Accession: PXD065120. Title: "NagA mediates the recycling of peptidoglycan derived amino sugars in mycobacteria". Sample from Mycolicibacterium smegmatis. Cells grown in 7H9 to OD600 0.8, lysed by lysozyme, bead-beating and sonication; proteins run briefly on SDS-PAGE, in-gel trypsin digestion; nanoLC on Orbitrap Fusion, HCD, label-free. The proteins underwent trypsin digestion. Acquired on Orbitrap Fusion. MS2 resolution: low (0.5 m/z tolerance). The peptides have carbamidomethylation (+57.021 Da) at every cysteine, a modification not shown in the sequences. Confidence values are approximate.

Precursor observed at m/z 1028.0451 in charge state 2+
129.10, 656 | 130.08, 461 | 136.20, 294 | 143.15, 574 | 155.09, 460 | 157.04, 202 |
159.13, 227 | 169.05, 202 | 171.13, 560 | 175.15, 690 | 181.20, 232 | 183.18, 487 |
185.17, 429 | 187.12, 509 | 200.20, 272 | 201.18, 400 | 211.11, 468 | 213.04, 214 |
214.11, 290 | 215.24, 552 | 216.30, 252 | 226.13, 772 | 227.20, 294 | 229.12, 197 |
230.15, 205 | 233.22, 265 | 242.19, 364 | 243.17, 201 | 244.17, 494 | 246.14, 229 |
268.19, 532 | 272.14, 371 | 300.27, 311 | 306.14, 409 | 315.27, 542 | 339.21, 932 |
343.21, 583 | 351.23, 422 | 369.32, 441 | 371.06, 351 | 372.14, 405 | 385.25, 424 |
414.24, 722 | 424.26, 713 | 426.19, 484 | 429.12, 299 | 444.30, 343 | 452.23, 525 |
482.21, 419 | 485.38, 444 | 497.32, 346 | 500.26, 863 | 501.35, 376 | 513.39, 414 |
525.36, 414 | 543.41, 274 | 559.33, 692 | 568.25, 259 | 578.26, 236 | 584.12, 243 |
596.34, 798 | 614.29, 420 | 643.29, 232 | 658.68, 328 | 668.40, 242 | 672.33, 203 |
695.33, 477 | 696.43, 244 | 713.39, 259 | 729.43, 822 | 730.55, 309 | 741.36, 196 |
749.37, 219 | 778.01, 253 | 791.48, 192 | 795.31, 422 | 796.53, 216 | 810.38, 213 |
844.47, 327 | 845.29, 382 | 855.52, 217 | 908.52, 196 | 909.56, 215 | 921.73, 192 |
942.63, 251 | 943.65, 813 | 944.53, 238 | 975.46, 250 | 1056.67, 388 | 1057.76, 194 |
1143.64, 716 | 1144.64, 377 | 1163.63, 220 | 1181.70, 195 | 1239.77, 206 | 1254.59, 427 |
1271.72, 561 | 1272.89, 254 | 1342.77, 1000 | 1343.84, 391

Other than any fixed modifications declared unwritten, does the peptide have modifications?
No, nothing to report.

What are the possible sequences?
1. AVAGDVTVAQSIVDAVAQANR	99%

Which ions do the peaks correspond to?
m/z 175.15: y1
m/z 559.33: y5
m/z 729.43: y7
m/z 844.47: y8
m/z 943.65: y9
m/z 1056.67: y10
m/z 1143.64: y11
m/z 1271.72: y12
m/z 1342.77: y13
m/z 171.13: b2
m/z 242.19: b3
m/z 414.24: b5
m/z 513.39: b6
m/z 614.29: b7
m/z 713.39: b8
m/z 596.34: b7-H2O
m/z 143.15: a2
m/z 214.11: a3
m/z 730.55: y7 M+1
m/z 944.53: y9 M+1
m/z 1057.76: y10 M+1
m/z 1144.64: y11 M+1
m/z 1272.89: y12 M+1
m/z 1343.84: y13 M+1

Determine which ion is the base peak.
The ion y13 gives the peak at m/z 1342.77; it corresponds to the last 13 residues (AQSIVDAVAQANR), charge 1+.

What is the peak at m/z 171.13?
m/z: 171.13 | Ion: b2 | Description: the first 2 residues (AV), charge 1+